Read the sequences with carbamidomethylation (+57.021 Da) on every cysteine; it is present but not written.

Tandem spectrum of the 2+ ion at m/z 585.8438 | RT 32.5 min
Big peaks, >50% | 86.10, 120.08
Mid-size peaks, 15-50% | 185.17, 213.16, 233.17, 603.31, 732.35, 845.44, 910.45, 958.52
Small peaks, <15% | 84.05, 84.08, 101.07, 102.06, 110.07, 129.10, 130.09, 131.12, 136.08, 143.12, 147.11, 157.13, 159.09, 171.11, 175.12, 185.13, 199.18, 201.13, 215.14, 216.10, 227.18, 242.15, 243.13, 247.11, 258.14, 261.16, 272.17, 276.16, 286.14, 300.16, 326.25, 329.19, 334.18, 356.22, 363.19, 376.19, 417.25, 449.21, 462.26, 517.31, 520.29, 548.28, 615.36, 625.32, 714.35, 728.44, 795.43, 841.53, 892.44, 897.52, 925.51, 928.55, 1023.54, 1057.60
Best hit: LVILEGELER
ID confidence: confident
Formula: C52H91N13O17; Monoisotopic mass: 1169.6656 Da; Precursor error: +6.4 ppm; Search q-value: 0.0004
Annotated peaks: 86.10 imm. L/I | 185.17 a2 | 213.16 b2 | 958.52 y8 | 845.44 y7 | 732.35 y6 | 603.31 y5 | 199.18 IL-CO internal | 175.12 y1 | 326.25 b3 | 227.18 IL internal | 84.05 imm. E-H2O | 102.06 imm. E | 243.13 LE internal | 417.25 y3 | 714.35 y6-H2O | 1057.60 y9 | 300.16 LEG internal | 356.22 ILE internal | 215.14 LE-CO internal
Likely co-fragmented peptide: NTLLIAGLQAR [z=2] - 216.10 b2 | 329.19 b3 | 615.36 y6 | 728.44 y7 | 841.53 y8

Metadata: The material is from Equus caballus. Conditions of this sample: material: airway mucus from bronchoalveolar lavage fluid; extract: Alcian Blue precipitated mucus pellet, FASP tryptic digest. Proteolytic enzyme: trypsin. Instrument used: Q Exactive HF. Fragmentation used: HCD.